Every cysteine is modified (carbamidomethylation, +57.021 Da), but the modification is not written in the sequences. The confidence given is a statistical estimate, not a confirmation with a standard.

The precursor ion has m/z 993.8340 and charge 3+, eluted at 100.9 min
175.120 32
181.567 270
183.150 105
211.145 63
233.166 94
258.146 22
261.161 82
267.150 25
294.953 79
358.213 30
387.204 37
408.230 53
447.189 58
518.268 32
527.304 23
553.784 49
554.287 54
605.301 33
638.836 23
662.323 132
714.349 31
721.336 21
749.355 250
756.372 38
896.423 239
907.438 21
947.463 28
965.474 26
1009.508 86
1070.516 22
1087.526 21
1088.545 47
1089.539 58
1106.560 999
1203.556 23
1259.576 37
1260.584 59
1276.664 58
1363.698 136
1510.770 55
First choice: FIFFSNPAYDGPLFSK(ac)PLFSGSSQQR (prob. 0.99)
Molecular formula: C141H199N33O39; Calculated mass: 2978.4603 Da; Mass error: +6.7 ppm; Cleavages seen: 16 of 25; Taxon: Saccharomyces cerevisiae; Stretches of unproven order: F1-I2, F4-N6, P7-Y9, D10-G11, P12-L13, S23-Q25
Fragment assignments: {"175.120": "y1", "518.268": "y4", "605.301": "y5", "662.323": "y6", "749.355": "y7", "896.423": "y8", "1009.508": "y9", "1106.560": "y10", "553.784": "y10 2+", "1276.664": "y11", "638.836": "y11 2+", "1363.698": "y12", "1510.770": "y13", "261.161": "b2", "408.230": "b3", "756.372": "b6", "1087.526": "b9", "1259.576": "b11", "1088.545": "y10-H2O", "1089.539": "y10-NH3", "907.438": "b8-NH3", "233.166": "a2", "183.150": "PL-CO internal", "211.145": "PL internal", "258.146": "SK(ac) internal", "358.213": "PLF internal", "447.189": "PAYD internal", "554.287": "y10 2+ iso1"}

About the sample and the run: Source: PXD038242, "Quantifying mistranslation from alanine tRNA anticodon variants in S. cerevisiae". This one is from Saccharomyces cerevisiae. The sample: material: cells; medium: medium lacking leucine and uracil. The protease here was trypsin. Instrument used: Orbitrap Eclipse. Fragmentation used: HCD.